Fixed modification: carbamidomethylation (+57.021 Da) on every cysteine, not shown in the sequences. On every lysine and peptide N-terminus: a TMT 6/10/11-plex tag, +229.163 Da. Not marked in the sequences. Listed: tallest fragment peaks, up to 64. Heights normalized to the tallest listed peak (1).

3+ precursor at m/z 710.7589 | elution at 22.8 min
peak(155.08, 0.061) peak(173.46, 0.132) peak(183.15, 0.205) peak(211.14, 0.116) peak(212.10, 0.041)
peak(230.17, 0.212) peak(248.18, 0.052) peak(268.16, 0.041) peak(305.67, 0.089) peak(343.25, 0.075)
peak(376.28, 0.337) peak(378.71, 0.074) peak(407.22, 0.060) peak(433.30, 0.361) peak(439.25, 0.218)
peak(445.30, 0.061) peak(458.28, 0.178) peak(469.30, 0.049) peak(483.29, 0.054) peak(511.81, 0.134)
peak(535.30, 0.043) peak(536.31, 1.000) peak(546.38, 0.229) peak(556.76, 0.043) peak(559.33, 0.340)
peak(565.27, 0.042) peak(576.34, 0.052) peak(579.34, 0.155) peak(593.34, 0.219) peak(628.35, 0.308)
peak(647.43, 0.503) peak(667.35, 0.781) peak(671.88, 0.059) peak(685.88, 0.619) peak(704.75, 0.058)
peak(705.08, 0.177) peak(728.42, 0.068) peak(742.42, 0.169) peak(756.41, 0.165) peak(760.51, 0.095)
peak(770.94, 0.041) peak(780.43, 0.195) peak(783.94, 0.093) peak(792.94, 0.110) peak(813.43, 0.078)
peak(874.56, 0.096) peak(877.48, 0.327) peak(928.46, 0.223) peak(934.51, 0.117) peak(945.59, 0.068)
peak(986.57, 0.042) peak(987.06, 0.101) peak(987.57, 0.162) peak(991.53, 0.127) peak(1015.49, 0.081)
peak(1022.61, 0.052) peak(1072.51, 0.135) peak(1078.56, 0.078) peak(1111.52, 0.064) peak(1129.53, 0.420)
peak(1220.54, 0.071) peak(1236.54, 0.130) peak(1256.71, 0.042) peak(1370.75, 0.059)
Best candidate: KGTGYGYANITIGK
Posterior probability: 99%
Formula: C89[13C]12H163N20[15N]3O26; Error: +4.5 ppm; Explained intensity: 35%; From protein: Cilia-and flagella-associated protein 96 (CFAP96, A7E2U8); Protein positions: 148-161; Residues the ladder does not order: K1-Y5
Assignments: cleaved tag at 230.17, y1 at 376.28, y2 at 433.30, b5++ at 483.29, b6++ at 511.81, y3 at 546.38, b7++ at 593.34, y4 at 647.43, b9++ at 685.88, p-H2O+++ at 704.75, p-NH3+++ at 705.08, b10++ at 742.42, y5 at 760.51, b11-H2O++ at 783.94, b11++ at 792.94, y6 at 874.56, y7 at 945.59, b6 at 1022.61, b8 at 1256.71, b9 at 1370.75

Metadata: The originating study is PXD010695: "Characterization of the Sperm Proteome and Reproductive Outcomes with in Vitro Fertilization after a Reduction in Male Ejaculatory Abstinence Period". Organism(s): Homo sapiens. Sample details: material: sperm from semen; clinical group: normal. Peptides were produced with trypsin as the protease. The mass spectrometer used was Orbitrap Fusion, with HCD as the fragmentation method.